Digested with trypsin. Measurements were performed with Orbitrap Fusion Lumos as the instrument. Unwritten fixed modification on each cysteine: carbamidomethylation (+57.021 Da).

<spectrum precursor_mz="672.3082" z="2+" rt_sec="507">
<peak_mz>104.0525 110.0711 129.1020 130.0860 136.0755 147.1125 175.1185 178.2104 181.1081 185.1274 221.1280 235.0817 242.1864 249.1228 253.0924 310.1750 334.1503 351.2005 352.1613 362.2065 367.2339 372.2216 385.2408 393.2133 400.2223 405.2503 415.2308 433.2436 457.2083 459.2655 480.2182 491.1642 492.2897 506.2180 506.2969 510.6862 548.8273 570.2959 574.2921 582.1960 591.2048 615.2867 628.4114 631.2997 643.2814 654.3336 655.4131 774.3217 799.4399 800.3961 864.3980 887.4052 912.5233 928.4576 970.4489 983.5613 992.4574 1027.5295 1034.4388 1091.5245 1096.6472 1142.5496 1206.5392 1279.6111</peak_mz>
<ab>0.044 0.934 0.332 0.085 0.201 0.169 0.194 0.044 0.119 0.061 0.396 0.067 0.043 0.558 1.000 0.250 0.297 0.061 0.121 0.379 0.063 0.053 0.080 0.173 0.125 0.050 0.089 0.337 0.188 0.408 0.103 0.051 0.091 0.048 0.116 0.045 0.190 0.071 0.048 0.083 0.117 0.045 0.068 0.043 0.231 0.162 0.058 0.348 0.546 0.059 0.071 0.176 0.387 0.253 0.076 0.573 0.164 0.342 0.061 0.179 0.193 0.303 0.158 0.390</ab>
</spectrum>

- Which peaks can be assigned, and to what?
  147.1125 [y1] | 310.1750 [y2] | 457.2083 [y3] | 570.2959 [y4] | 864.3980 [y6] | 992.4574 [y8] | 1091.5245 [y9] | 1206.5392 [y10] | 253.0924 [b2] | 352.1613 [b3] | 480.2182 [b5] | 643.2814 [b6] | 774.3217 [b7] | 887.4052 [b8] | 1034.4388 [b9] | 129.1020 [y1-H2O] | 130.0860 [y1-NH3] | 393.2133 [y3-CH4SO] | 506.2969 [y4-CH4SO] | 800.3961 [y6-CH4SO] | 928.4576 [y8-CH4SO] | 1027.5295 [y9-CH4SO] | 1142.5496 [y10-CH4SO] | 235.0817 [b2-H2O] | 334.1503 [b3-H2O] | 970.4489 [b9-CH4SO] | 615.2867 [a6] | 104.0525 [immonium M] | 110.0711 [immonium H] | 136.0755 [immonium Y]

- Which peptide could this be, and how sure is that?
  HDVGAYMLM[Oxidation]YK
Conf.: near certain, 99%
Lower-ranked matches: n/a

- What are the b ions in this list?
  b2, b3, b5, b6, b7, b8 and b9.

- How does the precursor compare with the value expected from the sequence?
  Referenced to the computed m/z of 672.3098, the error is -2.3 ppm.